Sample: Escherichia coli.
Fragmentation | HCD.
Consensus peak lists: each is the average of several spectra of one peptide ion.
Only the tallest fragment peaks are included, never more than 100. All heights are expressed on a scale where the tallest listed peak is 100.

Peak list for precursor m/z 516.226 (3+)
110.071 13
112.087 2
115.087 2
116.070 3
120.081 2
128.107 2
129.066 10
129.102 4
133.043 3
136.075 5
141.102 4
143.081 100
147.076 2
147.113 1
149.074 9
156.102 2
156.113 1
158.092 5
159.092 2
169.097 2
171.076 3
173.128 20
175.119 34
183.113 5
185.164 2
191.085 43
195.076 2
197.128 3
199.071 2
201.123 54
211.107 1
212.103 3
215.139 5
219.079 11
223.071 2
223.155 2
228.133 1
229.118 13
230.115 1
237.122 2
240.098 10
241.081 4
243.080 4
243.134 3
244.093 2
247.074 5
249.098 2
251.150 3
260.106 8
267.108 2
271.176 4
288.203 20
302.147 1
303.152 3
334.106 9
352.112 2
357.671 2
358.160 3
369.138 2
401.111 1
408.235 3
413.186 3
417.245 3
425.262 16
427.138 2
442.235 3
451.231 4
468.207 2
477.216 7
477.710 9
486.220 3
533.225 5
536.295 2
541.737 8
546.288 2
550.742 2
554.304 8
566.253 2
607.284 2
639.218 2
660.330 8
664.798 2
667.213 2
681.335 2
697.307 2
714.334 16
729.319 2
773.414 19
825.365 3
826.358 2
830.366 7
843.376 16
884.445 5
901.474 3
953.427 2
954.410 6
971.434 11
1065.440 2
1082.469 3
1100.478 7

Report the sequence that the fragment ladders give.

A neutral mass of 1545.656 Da follows from the precursor at m/z 516.226 with charge 3+.

y series, read from the C-terminus, starting from water plus a proton (19.018):
y1 175.119: +156.101 = R
y2 288.203: +113.084 = L/I
y3 425.262: +137.059 = H
y4 554.304: +129.042 = E
y ion 714.334: +160.030 = a gap that could be C + G
y ion 843.376: +129.042 = E
y ion 971.434: +128.058 = Q
y ion 1100.478: +129.044 = E
Final y -> MH+: 446.19 = an unresolved gap

b ladder, read from the N-terminal end, beginning with a proton (1.007):
b2 219.079: +218.072 = a gap that could be A + M(+15.99), or M + S
b3 334.106: +115.027 = D

b 334.106 plus y 1100.478 differs from the neutral mass plus two protons by 113.09 = L/I

Reading, N- to C-terminus: [218.072]DLEQE[160.030]EHLR (unresolved stretches are given as masses). Mass does not tell L from I, so L stands for either.

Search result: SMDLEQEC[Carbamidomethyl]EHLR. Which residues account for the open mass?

- SM: calculated 218.073, observed 218.072
- C[Carbamidomethyl]: calculated 160.031, observed 160.030
Calculated mass 1545.655 Da; observed 1545.656 Da.

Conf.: 99%
Ion assignments: 110.071 is immonium H, 112.087 is immonium R-17, 133.043 is immonium C(cam), 158.092 is y(1)-17, 175.119 is y(1), 191.085 is a(2), 219.079 is b(2), 271.176 is y(2)-17, 288.203 is y(2), 334.106 is b(3), 357.671 is y(5)(2+), 358.160 is internal-DLE, 408.235 is y(3)-17, 413.186 is y(6)-18(2+), 425.262 is y(3), 427.138 is internal-C[Carbamidomethyl]EH, 477.216 is y(7)-18(2+), 477.710 is y(7)-17(2+), 486.220 is y(7)(2+), 536.295 is y(4)-18, 541.737 is y(8)-18(2+), 550.742 is y(8)(2+), 554.304 is y(4), 607.284 is y(9)(2+), 664.798 is y(10)(2+), 697.307 is y(5)-17, 714.334 is y(5), 825.365 is y(6)-18, 826.358 is y(6)-18 isotope, 843.376 is y(6), 953.427 is y(7)-18, 954.410 is y(7)-17, 971.434 is y(7), 1082.469 is y(8)-18, 1100.478 is y(8)